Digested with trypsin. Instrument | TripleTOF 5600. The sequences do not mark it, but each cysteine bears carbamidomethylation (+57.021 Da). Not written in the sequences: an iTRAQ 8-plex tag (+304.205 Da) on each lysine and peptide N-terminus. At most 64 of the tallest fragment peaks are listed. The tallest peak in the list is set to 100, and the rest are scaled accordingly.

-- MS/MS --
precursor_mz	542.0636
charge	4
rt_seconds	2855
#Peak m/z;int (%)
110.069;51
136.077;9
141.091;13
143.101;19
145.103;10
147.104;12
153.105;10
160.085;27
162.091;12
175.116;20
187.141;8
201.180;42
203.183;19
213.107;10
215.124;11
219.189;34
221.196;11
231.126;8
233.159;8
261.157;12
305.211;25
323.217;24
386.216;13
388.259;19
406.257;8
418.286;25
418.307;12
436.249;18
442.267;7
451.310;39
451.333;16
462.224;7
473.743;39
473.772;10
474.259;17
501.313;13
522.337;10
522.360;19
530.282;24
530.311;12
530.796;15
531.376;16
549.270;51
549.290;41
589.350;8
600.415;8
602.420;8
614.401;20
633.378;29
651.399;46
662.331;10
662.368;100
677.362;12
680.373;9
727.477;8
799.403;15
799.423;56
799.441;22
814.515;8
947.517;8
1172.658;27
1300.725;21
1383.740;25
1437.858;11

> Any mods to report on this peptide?
Modifications to report: none.

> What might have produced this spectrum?
EDIHFILQTLEAK
Estimated confidence: very high
Other candidates: none

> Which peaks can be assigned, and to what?
662.368 → b3
799.423 → b4
110.069 → imm H
651.399 → y3
549.290 → b2
451.310 → y1
473.743 → b5++
633.378 → y3-H2O
1172.658 → b7
305.211 → intact tag
1383.740 → b9-H2O
1300.725 → b8
522.360 → y2
406.257 → a1

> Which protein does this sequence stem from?
Ribonuclease P protein subunit p38 (Rpp38, Q80UU2), residues 39 to 51.

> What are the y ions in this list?
y1, y2 and y3.

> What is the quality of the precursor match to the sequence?
The m/z should be 542.0661 in theory, so the error is -4.6 ppm.